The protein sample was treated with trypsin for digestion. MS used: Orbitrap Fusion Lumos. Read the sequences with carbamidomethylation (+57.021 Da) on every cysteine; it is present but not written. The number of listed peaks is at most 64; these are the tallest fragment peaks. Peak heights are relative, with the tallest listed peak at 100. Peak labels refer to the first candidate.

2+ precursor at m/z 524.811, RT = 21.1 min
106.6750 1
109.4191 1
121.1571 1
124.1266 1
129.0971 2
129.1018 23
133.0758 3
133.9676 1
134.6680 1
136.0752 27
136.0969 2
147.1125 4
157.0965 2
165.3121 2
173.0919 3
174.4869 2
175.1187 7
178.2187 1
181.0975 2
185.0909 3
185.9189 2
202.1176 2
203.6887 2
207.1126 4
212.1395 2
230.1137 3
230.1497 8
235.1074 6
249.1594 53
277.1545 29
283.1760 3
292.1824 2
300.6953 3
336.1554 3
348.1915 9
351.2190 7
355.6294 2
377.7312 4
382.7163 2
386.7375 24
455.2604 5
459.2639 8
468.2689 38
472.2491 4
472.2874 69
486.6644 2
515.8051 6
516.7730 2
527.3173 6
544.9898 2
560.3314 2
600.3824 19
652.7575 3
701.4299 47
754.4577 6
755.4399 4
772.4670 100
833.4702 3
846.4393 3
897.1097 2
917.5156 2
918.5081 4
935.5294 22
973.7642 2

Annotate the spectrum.
175.1187 [y1 +R]; 472.2874 [y4 +PLS]; 600.3824 [y5 +K]; 300.6953 [y5²⁺]; 701.4299 [y6 +T]; 351.2190 [y6²⁺]; 772.4670 [y7 +A]; 386.7375 [y7²⁺]; 935.5294 [y8 +Y]; 468.2689 [y8²⁺]; 277.1545 [b2 +IY]; 348.1915 [b3 +A]; 455.2604 [y4-NH3]; 292.1824 [y5-NH3²⁺]; 754.4577 [y7-H2O]; 755.4399 [y7-NH3]; 377.7312 [y7-H2O²⁺]; 917.5156 [y8-H2O]; 918.5081 [y8-NH3]; 459.2639 [y8-H2O²⁺]; 249.1594 [a2]; 515.8051 [prec-H2O²⁺]; 173.0919 [int(AT)]; 207.1126 [int(YA-CO)]; 212.1395 [int(TK-H2O)]; 230.1497 [int(TK)]; 235.1074 [int(YA)]; 336.1554 [int(YAT)]; 136.0752 [imm. Y]

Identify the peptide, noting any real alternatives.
{"IYATKPLSR": 0.99}

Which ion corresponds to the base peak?
It is y7 at m/z 772.4670: the last 7 residues (ATKPLSR), charge 1+.